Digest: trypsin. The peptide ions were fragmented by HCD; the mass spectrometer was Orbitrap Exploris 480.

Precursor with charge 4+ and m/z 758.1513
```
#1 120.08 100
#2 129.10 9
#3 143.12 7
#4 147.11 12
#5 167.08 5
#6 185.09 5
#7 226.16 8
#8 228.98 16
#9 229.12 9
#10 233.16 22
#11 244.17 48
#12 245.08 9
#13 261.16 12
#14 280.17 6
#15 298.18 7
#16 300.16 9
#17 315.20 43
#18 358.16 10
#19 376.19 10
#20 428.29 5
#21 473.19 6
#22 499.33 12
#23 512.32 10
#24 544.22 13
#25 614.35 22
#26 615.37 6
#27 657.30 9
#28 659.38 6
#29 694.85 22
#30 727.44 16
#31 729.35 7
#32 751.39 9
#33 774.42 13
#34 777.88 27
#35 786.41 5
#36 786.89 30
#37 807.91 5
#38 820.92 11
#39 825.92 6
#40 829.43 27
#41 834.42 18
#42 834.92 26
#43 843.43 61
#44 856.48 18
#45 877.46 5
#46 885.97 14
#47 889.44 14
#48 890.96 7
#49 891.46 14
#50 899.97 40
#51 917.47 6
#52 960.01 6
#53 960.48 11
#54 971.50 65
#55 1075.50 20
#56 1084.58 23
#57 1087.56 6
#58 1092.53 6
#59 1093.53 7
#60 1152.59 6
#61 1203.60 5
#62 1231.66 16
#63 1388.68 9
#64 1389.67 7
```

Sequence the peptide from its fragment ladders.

The neutral mass of the precursor (m/z 758.1513, 4+) is 3028.576 Da.

y series, reading in from the C-terminus, initial value water plus a proton (19.018):
y1 147.11: +128.09 = K
y2 244.17: +97.06 = P
y3 315.20: +71.03 = A
y4 428.29: +113.09 = L/I
y5 499.33: +71.04 = A
y6 614.35: +115.02 = D
y7 727.44: +113.09 = L/I
y8 856.48: +129.04 = E
y9 971.50: +115.02 = D
y10 1084.58: +113.08 = L/I
y11 1231.66: +147.08 = F
Last y -> MH+ (whole peptide): 1797.92 = a gap, left open

b series, N-terminal end first, starting from the mass of a proton (1.007):
b? 512.32: +511.31 = a gap, left open
b? 659.38: +147.06 = F
b? 774.42: +115.04 = D
b? 889.44: +115.02 = D
b? 960.48: +71.04 = A
b? 1075.50: +115.02 = D
b? 1203.60: +128.10 = K
b? 1388.68: +185.08 = a mass that would fit A + N, or G + Q

Given the precursor mass, the b ion at 1388.68 and the y ion at 1231.66 break bonds that are 410.25 apart: a gap, left open

The steps fix <511.31>FDDADK<185.08><410.25>FLDELDALAPK, where a mass stands for residues that they leave open. Leu and Ile weigh the same, so both are written L.

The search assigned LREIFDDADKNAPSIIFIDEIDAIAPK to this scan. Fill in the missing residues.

LREI weighs 511.312, for the gap of 511.31.
NA weighs 185.080, for the gap of 185.08.
PSII weighs 410.253, for the gap of 410.25.
Peptide mass: 3028.576 Da (calculated).

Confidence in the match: 0.99
Explained peaks: immonium F 120.08, y9 971.50, b15²⁺ 843.43, y2 244.17, y3 315.20, b16²⁺ 899.97, b14²⁺ 786.89, b14-H2O²⁺ 777.88, b15-NH3²⁺ 834.92, y10 1084.58, y6 614.35, int. IF-CO 233.16, b12²⁺ 694.85, b9 1075.50, b15-H2O²⁺ 834.42, y8 856.48, y7 727.44, y11 1231.66, b7 889.44, b16-NH3²⁺ 891.46, b6 774.42, y1 147.11, int. IF 261.16, y5 499.33, b8 960.48, int. IFD 376.19, b4 512.32, int. IDE 358.16, int. DE 245.08, int. ID 229.12, int. IDA 300.16, y1-H2O 129.10, b12 1388.68, y2-H2O 226.16, y3-NH3 298.18, b16-H2O²⁺ 890.96, b19²⁺ 1087.56, b5 659.38, int. DEID 473.19, b10 1203.60, int. PS-H2O 167.08, int. PS 185.09, y4 428.29